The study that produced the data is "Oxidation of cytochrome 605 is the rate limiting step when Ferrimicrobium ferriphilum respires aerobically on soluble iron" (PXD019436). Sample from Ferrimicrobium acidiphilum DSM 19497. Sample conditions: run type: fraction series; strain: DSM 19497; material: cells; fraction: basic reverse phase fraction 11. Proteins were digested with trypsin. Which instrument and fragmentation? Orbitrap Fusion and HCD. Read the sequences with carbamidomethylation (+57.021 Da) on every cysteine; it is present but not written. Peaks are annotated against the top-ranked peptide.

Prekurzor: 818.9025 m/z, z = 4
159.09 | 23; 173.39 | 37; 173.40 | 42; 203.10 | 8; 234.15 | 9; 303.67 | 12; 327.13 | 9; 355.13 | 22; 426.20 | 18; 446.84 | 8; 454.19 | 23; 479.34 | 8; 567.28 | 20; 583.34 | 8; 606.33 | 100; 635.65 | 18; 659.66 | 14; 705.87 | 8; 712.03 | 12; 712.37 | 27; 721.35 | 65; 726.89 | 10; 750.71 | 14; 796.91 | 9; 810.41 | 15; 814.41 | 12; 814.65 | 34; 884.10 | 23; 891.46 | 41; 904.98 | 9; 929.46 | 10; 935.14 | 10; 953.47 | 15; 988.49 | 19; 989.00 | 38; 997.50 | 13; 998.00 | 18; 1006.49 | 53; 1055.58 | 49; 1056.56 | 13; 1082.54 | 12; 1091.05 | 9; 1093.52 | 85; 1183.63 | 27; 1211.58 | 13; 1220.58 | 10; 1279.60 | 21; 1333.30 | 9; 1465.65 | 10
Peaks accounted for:
- y2 +SK, 234.15
- y5 +PFQ, 606.33
- y5²⁺, 303.67
- y6 +D, 721.35
- y8 +GL, 891.46
- y9 +D, 1006.49
- y10 +S, 1093.52
- y11 +W, 1279.60
- y13 +DA, 1465.65
- b13²⁺, 705.87
- b19²⁺, 997.50
- y9-H2O, 988.49
- b4-NH3, 355.13
- b5-NH3, 454.19
- b6-NH3, 567.28
- b18-NH3²⁺, 953.47
- b19-NH3²⁺, 989.00
- b23-NH3²⁺, 1211.58
- p-H2O⁴⁺, 814.41
- p-NH3⁴⁺, 814.65
- imm W, 159.09
- b19²⁺ 13C, 998.00
Candidate peptides:
  QGDAVLLYGHLDKQPATDAWSDGLDPFQSK (prob. 90%)
PTMs: none
Calculated mass: 3271.5786 Da
Mass error: +0.7 ppm
Taxon: Ferrimicrobium acidiphilum
Neutral mass: 3271.581 Da